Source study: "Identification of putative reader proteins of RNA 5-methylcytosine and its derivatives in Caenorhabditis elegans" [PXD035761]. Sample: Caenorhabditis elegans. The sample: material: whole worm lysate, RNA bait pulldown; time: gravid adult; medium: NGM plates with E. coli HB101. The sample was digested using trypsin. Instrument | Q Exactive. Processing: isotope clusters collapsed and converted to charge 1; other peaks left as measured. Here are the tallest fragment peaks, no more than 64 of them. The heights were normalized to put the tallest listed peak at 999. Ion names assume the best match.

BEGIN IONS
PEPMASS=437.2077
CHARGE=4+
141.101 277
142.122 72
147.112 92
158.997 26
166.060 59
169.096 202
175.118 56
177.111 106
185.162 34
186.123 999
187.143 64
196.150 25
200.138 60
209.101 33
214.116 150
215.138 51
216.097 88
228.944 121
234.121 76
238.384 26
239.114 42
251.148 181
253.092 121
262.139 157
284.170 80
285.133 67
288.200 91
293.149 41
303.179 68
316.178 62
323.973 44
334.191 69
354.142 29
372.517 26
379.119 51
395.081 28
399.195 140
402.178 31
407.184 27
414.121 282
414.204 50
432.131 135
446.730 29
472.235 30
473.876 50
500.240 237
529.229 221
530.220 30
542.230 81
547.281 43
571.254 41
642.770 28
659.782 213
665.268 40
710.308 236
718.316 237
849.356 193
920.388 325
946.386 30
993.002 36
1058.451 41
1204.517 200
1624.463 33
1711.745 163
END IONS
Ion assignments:
m/z 147.112: y(1) +K
m/z 262.139: y(2) +D
m/z 399.195: y(3) +H
m/z 500.240: y(4) +T
m/z 718.316: y(6) +SM
m/z 849.356: y(7) +M
m/z 920.388: y(8) +A
m/z 529.229: y(9)^2+ +H
m/z 1204.517: y(10) +F
m/z 402.178: y(10)^3+
m/z 659.782: y(11)^2+ +N
m/z 710.308: y(12)^2+ +T
m/z 473.876: y(12)^3+
m/z 214.116: b(2) +NV
m/z 186.123: a(2)
m/z 187.143: internal LT-28
m/z 209.101: internal HA
m/z 215.138: internal LT
m/z 216.097: internal TN
m/z 239.114: internal TH
m/z 253.092: internal HD
m/z 285.133: internal FH
m/z 354.142: internal THD
Top candidate: NVLTNFHAMSMTHDK
Match confidence: near certain, 99%
Calculated mass: 1744.8025 Da
Mass error: -0.5 ppm
Explained intensity: 57%
Bond coverage: 12 of 14
Source protein: Small ribosomal subunit protein eS1 (rps-3A, P48154)
Position in protein: 93-107
Protein's organism: Caenorhabditis elegans
Neutral mass: 1744.802 Da